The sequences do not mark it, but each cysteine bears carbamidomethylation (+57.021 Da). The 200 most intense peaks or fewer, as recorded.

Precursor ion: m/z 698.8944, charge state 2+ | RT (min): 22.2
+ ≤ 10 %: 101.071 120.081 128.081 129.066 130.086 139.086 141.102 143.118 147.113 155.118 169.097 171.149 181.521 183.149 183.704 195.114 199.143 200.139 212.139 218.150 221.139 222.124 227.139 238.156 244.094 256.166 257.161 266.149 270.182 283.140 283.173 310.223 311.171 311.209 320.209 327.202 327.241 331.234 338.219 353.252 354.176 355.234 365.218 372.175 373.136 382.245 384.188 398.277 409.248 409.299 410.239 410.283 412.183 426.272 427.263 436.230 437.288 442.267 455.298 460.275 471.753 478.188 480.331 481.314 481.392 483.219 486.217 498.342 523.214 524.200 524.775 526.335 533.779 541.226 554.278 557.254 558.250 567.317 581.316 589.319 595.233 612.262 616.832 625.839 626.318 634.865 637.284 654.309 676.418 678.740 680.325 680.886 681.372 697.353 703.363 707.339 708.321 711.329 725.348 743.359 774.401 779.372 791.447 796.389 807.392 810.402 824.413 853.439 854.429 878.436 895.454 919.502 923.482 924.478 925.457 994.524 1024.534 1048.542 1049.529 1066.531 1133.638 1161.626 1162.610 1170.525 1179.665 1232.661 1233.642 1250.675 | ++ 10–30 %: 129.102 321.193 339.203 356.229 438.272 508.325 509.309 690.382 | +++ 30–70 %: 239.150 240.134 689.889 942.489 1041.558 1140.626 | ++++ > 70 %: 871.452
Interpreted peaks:
mz,ion
147.11,y1
218.15,y2
331.23,y3
460.28,y4
589.32,y5
703.36,y6
774.40,y7
871.45,y8
436.23,y8^2
942.49,y9
471.75,y9^2
1041.56,y10
1140.63,y11
634.87,y12^2
257.16,b2
356.23,b3
455.30,b4
526.34,b5
533.78,b10^2
1250.68,b12
625.84,b12^2
129.10,y1-H2O
130.09,y1-NH3
200.14,y2-H2O
442.27,y4-H2O
853.44,y8-H2O
854.43,y8-NH3
924.48,y9-H2O
925.46,y9-NH3
1024.53,y10-NH3
239.15,b2-H2O
240.13,b2-NH3
338.22,b3-H2O
339.20,b3-NH3
437.29,b4-H2O
438.27,b4-NH3
508.33,b5-H2O
509.31,b5-NH3
676.42,b7-H2O
791.45,b8-NH3
919.50,b9-H2O
1048.54,b10-H2O
1049.53,b10-NH3
524.78,b10-H2O^2
1161.63,b11-H2O
1162.61,b11-NH3
581.32,b11-H2O^2
1232.66,b12-H2O
1233.64,b12-NH3
616.83,b12-H2O^2
101.07,a1
498.34,a5
689.89,precursor-H2O^2
690.38,precursor-NH3^2
141.10,int. AP-CO
169.10,int. AP
171.15,int. VV-CO
199.14,int. VV
244.09,int. NE
270.18,int. VVA
283.14,int. PAN
327.24,int. KVV
354.18,int. APAN
372.18,int. EEL
373.14,int. NEE
398.28,int. KVVA
412.18,int. PANE
486.22,int. NEEL
541.23,int. PANEE
654.31,int. PANEEL
First choice: QKVVAPANEELAK, 0.99
Elemental formula: C61H105N17O20; Error: +1.5 ppm; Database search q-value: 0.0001; Protein: Chlorophyll a-b binding protein, chloroplastic (KIW84_013191, A0A9D5GXR9); Position in protein: 57-69; Organism: Pisum sativum; Precursor neutral mass: 1395.774 Da; Residues whose order the peaks leave open: none

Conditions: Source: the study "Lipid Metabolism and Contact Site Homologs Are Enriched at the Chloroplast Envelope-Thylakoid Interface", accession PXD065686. The sample is from Lathyrus oleraceus. Recorded for this sample: material: chloroplast membrane fraction; extract: sucrose gradient membrane fraction, in-gel tryptic digest. Enzymatic digestion was performed using trypsin. Spectra were acquired on Orbitrap Eclipse.